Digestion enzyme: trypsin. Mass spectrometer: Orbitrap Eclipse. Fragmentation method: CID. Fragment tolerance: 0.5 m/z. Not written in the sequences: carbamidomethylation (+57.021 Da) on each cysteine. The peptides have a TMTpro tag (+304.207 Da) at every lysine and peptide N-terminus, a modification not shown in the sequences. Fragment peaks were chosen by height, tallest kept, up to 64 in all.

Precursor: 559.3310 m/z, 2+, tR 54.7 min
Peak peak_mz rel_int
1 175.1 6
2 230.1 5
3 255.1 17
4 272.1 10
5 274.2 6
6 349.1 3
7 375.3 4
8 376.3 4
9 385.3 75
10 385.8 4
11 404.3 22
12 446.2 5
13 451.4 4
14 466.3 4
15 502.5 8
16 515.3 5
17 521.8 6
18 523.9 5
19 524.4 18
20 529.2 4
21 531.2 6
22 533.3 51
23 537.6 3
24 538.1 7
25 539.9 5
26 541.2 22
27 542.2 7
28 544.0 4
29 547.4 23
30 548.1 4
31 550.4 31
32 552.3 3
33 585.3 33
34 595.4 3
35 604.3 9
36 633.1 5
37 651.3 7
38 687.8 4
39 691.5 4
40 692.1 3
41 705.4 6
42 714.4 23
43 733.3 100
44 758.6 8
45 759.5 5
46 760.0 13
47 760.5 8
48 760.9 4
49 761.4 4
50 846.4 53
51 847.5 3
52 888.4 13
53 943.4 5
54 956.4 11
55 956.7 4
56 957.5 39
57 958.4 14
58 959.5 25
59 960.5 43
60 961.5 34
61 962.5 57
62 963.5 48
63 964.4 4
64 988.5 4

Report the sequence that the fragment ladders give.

Taking the precursor at m/z 559.3310 with its charge of 2+, we get a neutral mass of 1116.647 Da.

y-ion series, C-terminus onward, starting at 19.018 (water plus a proton):
y1 175.1: +156.1 = R
y2 272.1: +97.0 = P
y3 385.3: +113.2 = L/I
y5 585.3: +200.0 = tentatively A + E, or L/I + S, or T + V, order unknown
y6 714.4: +129.1 = E
From the final y ion to the full peptide (MH+): 403.3 = V with the terminal +304.21

With a proton (1.007) as the starting point, the b ladder from the N-terminus reads:
b1 404.3: +403.3 = V with the terminal +304.21
b2 533.3: +129.0 = E
b3 604.3: +71.0 = A
b4 733.3: +129.0 = E
b5 846.4: +113.1 = L/I
b6 943.4: +97.0 = P
MH+ less water exceeds the last b ion by 156.2, corresponding to R

This spectrum was matched to VEAELPR, which has a computed mass of 1116.646 Da. Caveat: nothing in these steps tells L from I.

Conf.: 99%
Ions assigned: 175.1 is y1 | 255.1 is y2-NH3 | 272.1 is y2 | 385.3 is y3 | 404.3 is b1 | 515.3 is b2-H2O | 533.3 is b2 | 550.4 is p-H2O^2+ | 585.3 is y5 | 604.3 is b3 | 714.4 is y6 | 733.3 is b4 | 846.4 is b5 | 847.5 is b5 13C | 943.4 is b6